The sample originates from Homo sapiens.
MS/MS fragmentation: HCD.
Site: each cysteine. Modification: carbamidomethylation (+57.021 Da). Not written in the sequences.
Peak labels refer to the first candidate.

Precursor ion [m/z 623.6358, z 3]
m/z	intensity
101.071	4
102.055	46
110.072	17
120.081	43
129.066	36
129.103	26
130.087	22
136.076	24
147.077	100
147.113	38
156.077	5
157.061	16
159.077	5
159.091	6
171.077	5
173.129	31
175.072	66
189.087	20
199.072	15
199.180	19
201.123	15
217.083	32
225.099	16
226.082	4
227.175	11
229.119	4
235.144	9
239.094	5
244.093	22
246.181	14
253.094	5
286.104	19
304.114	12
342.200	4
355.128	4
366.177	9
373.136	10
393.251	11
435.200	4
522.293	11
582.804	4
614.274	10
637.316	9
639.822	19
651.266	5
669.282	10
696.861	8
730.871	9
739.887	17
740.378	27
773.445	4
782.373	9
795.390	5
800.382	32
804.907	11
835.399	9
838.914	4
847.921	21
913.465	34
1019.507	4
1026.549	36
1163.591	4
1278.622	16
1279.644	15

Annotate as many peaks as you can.
mz,ion
147.113,y1
246.181,y2
393.251,y3
522.293,y4
637.316,y5
800.382,y6
913.465,y7
1026.549,y8
1278.622,y10
639.822,y10^2
739.887,y12^2
847.921,y14^2
175.072,b2
129.103,y1-H2O
130.087,y1-NH3
782.373,y6-H2O
730.871,y12-H2O^2
795.390,y13-H2O^2
838.914,y14-H2O^2
157.061,b2-H2O
244.093,b3-H2O
373.136,b4-H2O
147.077,a2
173.129,internal SL-CO
189.087,internal SE-CO
199.072,internal SE-H2O
199.180,internal LL-CO
201.123,internal SL
217.083,internal SE
225.099,internal N[+0.9840]H-CO
227.175,internal LL
229.119,internal LN[+0.9840]
253.094,internal N[+0.9840]H
286.104,internal SSE-H2O
304.114,internal SSE
366.177,internal LN[+0.9840]H
102.055,imm. E
110.072,imm. H
120.081,imm. F
136.076,imm. Y

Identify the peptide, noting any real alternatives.
SSSESLN[+0.9840]HLLYDEFVK
ID confidence: confident, 99%

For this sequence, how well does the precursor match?
The error is +0.9 ppm, given a calculated m/z of 623.6353.